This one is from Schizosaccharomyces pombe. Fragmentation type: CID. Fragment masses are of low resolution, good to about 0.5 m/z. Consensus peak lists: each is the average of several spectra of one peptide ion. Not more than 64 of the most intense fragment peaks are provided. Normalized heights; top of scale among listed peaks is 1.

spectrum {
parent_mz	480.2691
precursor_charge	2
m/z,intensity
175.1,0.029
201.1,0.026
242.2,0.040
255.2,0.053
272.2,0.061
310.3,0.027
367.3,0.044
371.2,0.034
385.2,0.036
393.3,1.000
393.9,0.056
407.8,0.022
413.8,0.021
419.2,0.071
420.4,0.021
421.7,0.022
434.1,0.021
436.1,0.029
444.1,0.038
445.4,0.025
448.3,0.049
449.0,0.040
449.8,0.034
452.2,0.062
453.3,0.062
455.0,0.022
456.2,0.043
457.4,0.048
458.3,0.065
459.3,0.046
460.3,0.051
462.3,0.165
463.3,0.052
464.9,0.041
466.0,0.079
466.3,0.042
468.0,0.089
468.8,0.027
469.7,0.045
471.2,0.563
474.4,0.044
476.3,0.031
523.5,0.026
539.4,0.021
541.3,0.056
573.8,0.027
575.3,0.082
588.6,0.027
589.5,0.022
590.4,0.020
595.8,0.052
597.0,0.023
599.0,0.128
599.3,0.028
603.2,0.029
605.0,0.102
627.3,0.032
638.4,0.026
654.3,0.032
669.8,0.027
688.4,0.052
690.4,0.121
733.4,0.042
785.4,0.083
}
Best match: SSPLVGFPR - near certain
Elemental formula: C44H70N12O12
Cleavages seen: 4 of 8
Protein: Peroxisomal protein 2 (SPBC17D11.03c, O74758)
Residues: 62-70
Protein's organism: Schizosaccharomyces pombe
Residues the ladder does not order: P3-L4, F7-R9
Fragment annotation:
m/z 385.2: b4
m/z 393.3: y7 2+
m/z 419.2: y3
m/z 420.4: y3 isotope
m/z 466.3: b5-H2O
m/z 471.2: precursor-H2O 2+
m/z 476.3: y4
m/z 541.3: b6
m/z 575.3: y5
m/z 785.4: b8 or y7